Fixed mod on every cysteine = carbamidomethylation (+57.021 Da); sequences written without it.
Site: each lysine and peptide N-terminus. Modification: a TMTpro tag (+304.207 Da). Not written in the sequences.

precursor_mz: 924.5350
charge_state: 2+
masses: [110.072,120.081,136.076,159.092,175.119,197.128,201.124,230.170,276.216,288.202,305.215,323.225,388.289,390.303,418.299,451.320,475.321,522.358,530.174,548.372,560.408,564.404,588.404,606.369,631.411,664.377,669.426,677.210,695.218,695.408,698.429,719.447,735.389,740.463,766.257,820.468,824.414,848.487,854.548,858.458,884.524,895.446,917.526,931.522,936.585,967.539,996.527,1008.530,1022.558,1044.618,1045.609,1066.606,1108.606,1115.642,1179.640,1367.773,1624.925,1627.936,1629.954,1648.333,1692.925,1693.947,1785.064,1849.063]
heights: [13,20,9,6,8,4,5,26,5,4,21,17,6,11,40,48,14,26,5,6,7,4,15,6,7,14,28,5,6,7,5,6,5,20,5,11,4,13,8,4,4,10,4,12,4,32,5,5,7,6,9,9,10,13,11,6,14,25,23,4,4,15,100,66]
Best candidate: LGLMEM[Oxidation]IAFAK - very strong, 99%
Precursor mass error: +0.5 ppm; Intensity explained: 36%; Backbone bonds with an ion: 9 of 10; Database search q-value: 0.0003; Observed mass: 1847.055 Da
Marked peaks: 451.320 y1; 522.358 y2; 669.426 y3; 740.463 y4; 418.299 b1; 475.321 b2; 588.404 b3; 719.447 b4; 848.487 b5; 1108.606 b7; 1179.640 b8; 936.585 y6-CH4SO; 931.522 b6-CH4SO; 1115.642 b8-CH4SO; 390.303 a1; 560.408 a3; 120.081 immonium F; 305.215 cleaved tag

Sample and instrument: Sample origin: Python bivittatus. The sample: material: heart ventricle tissue; mixed: pooled feeding timepoints (TMT multiplex). Protease for the digest: trypsin. MS instrument: Q Exactive HF-X. The software merged each recognised isotope cluster into one peak at charge 1.